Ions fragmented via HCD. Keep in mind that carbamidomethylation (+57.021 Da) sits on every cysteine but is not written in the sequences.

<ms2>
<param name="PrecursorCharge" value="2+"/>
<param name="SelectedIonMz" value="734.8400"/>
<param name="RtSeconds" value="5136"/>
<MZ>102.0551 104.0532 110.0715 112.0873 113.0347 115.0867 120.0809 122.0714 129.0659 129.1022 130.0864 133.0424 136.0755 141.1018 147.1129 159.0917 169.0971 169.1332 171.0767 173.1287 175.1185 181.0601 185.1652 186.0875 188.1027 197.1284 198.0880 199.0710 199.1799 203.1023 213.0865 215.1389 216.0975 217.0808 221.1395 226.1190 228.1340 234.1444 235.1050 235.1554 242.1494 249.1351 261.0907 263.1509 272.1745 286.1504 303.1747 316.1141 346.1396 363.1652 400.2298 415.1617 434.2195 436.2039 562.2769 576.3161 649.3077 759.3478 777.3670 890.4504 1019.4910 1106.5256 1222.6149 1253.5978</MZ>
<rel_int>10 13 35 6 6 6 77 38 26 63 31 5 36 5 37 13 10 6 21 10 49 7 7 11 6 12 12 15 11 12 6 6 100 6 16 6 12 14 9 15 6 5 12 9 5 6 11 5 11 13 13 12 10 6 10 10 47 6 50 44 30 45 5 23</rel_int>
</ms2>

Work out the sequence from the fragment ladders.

Precursor m/z 734.8400, charge 2+, neutral mass 1467.665 Da.

Here is the y series, read from the C-terminus and starting from water plus a proton (19.018):
y1 175.1185: +156.1007 = R
y2 303.1747: +128.0562 = Q
y3 434.2195: +131.0448 = M
y4 562.2769: +128.0574 = Q
y5 649.3077: +87.0308 = S
y6 777.3670: +128.0593 = Q
y7 890.4504: +113.0834 = L/I
y8 1019.4910: +129.0406 = E
y9 1106.5256: +87.0346 = S
y10 1253.5978: +147.0722 = F
Beyond the last y ion, up to the whole peptide (MH+): 215.07 = maybe N + T, or Q + S; order not shown

b ions: N-terminus first, starting mass one proton (1.007):
b2 216.0975: +215.0902 = maybe N + T, or Q + S; order not shown
b3 363.1652: +147.0677 = F

What the steps support is [215.0902]FSELQSQMQR; they leave the rest open. I and L are not distinguished.

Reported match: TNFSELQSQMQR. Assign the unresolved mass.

215.0902: TN, 215.091 by calculation
Its calculated mass is 1467.678 Da, and the precursor gives 1467.665.

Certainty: 90%
Peak identities:
102.0551: immonium E
104.0532: immonium M
112.0873: immonium R-NH3
120.0809: immonium F
175.1185: y1+
188.1027: a2+
198.0880: b2-H2O+
199.0710: b2-NH3+
216.0975: b2+
217.0808: internal SE
242.1494: internal LQ
286.1504: y2-NH3+
303.1747: y2+
346.1396: b3-NH3+
363.1652: b3+
434.2195: y3+
562.2769: y4+
649.3077: y5+
759.3478: y6-H2O+
777.3670: y6+
890.4504: y7+
1019.4910: y8+
1106.5256: y9+
1253.5978: y10+